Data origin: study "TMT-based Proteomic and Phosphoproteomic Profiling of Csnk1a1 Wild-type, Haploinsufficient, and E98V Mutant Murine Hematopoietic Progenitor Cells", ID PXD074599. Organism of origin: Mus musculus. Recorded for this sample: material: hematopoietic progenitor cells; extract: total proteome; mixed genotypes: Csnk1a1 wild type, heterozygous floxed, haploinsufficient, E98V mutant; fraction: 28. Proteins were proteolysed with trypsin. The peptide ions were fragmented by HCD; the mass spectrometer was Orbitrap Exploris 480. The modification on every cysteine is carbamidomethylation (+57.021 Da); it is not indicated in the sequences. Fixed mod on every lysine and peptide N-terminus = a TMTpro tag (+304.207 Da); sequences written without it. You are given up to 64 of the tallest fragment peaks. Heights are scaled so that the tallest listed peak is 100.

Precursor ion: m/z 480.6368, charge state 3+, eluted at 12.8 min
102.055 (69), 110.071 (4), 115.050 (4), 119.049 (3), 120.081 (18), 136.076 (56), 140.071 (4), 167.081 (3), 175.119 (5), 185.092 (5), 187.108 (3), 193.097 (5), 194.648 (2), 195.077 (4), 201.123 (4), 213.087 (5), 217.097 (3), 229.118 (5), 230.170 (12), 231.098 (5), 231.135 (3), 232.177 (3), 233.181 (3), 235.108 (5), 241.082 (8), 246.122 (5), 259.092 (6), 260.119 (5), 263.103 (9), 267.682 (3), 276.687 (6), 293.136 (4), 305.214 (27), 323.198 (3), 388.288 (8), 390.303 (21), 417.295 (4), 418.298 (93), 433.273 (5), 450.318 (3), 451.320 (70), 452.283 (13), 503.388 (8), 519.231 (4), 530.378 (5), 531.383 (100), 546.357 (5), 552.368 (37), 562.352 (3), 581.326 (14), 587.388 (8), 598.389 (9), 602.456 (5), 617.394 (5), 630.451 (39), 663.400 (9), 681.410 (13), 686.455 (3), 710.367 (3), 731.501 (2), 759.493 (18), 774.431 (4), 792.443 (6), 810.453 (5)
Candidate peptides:
1. IIVEETK (confidence 0.98)
Mods: only the fixed ones | Calculated mass: 1438.8892 Da | Protein: Rho guanine nucleotide exchange factor 7 (Arhgef7, Q9ES28) | Residues: 788-794 | Protein's organism: Mus musculus | Order not fixed by the main ion series: none
Peak annotations: [(451.320, "y1"), (552.368, "y2"), (276.687, "y2++"), (681.410, "y3"), (810.453, "y4"), (418.298, "b1"), (531.383, "b2"), (630.451, "b3"), (759.493, "b4"), (267.682, "y2-H2O++"), (663.400, "y3-H2O"), (792.443, "y4-H2O"), (390.303, "a1"), (503.388, "a2"), (602.456, "a3"), (731.501, "a4"), (201.123, "internal-VE-CO"), (213.087, "internal-ET-H2O"), (229.118, "internal-VE"), (231.098, "internal-ET"), (241.082, "internal-EE-H2O"), (259.092, "internal-EE"), (102.055, "E immonium"), (305.214, "intact tag")]